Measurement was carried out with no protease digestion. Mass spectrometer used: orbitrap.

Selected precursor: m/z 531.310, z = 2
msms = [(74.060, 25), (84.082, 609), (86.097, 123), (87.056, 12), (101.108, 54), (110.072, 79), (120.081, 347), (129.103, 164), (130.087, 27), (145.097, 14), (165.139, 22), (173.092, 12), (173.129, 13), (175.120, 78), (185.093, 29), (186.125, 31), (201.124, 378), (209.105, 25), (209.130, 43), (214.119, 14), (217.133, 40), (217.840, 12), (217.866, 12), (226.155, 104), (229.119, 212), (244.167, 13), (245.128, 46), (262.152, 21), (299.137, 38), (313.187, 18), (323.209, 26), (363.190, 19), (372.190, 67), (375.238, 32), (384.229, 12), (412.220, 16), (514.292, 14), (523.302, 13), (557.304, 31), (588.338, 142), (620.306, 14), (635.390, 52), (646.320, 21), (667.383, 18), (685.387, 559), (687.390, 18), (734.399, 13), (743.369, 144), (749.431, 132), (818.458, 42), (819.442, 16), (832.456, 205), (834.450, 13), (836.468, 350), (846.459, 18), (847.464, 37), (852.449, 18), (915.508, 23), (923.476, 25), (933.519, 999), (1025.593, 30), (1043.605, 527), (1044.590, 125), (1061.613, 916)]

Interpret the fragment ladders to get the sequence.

For the precursor at m/z 531.310 in charge state 2+, the neutral mass is 1060.605 Da.

y series, read from the C-terminus, beginning at water plus a proton (19.018):
y1 175.120: +156.102 = R
y2 262.152: +87.032 = S
y3 375.238: +113.086 = L/I
y5 635.390: +260.152 = tentatively F + L/I, order unknown
y6 749.431: +114.041 = N
y7 836.468: +87.037 = S
y8 933.519: +97.051 = P
From the last y ion to the intact peptide (MH+): 128.09 = K

b ladder, starting at 1.007 for a proton, read from the N-terminus:
b2 226.155: +225.148 = tentatively K + P, order unknown
b3 313.187: +87.032 = S
b? 687.390: +374.203 = a gap (residues unknown)
Subtracting water and the last b ion from MH+: 356.21 = a gap (residues unknown)

So far the sequence reads KPSN<260.152>LSR, with masses in place of the unread parts. L stands for leucine or isoleucine, which have the same mass.

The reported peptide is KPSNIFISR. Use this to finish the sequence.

- IF: calculated 260.152, observed 260.152
Whole peptide: calculated 1060.603 Da, measured 1060.605.

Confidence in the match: 0.99
Assigned peaks: 84.082 = immonium K-NH3, 86.097 = immonium L/I, 87.056 = immonium N, 101.108 = a1, 120.081 = immonium F, 175.120 = y1, 209.130 = b2-NH3, 214.119 = b4^2, 226.155 = b2, 245.128 = y2-NH3, 262.152 = y2, 299.137 = int(PSN), 313.187 = b3, 375.238 = y3, 412.220 = int(PSNI), 635.390 = y5, 687.390 = b6, 749.431 = y6, 818.458 = y7-H2O, 819.442 = y7-NH3, 836.468 = y7, 915.508 = y8-H2O, 933.519 = y8, 1061.613 = parent